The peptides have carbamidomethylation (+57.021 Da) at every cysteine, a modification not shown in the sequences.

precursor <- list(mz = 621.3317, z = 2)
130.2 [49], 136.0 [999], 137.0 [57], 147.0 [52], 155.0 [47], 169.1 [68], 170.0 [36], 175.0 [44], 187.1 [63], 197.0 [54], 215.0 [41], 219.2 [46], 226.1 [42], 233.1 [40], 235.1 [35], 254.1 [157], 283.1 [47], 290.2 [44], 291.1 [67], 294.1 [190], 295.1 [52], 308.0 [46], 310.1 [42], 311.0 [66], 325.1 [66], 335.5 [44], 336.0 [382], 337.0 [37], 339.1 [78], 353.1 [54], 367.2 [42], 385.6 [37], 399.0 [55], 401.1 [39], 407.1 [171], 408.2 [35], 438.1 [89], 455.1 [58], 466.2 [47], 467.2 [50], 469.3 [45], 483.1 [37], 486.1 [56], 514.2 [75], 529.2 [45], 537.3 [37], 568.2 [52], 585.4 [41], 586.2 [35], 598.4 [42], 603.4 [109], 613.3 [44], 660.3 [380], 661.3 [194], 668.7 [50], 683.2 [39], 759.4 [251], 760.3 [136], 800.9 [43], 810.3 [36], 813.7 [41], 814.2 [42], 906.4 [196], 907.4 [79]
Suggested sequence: DGYFVGPVIFK - 0.99
Precursor error: -0.3 ppm | Matched intensity: 58% | Source protein: L-glutamate gamma-semialdehyde dehydrogenase (Tery_3446, Q10YY5) | Organism: Trichodesmium erythraeum | Neutral mass: 1240.649 Da
Matched peaks: 136.0 [imm(Y)] | 147.0 [y1] | 155.0 [b2-H2O] | 294.1 [y2] | 308.0 [a3] | 336.0 [b3] | 407.1 [y3] | 408.2 [y3+i] | 455.1 [a4] | 483.1 [b4] | 603.4 [y5] | 660.3 [y6] | 661.3 [y6+i] | 759.4 [y7] | 760.3 [y7+i] | 906.4 [y8] | 907.4 [y8+i]

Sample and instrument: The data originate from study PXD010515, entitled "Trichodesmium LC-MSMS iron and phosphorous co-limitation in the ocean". This sample is of Trichodesmium erythraeum IMS101 origin. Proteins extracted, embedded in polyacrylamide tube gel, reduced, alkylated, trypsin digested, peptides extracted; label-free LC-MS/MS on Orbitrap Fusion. The sample: strain: IMS101. The digesting enzyme was trypsin. Acquisition was done on Orbitrap Fusion. Low-resolution MS/MS; allow 0.5 m/z on fragment masses.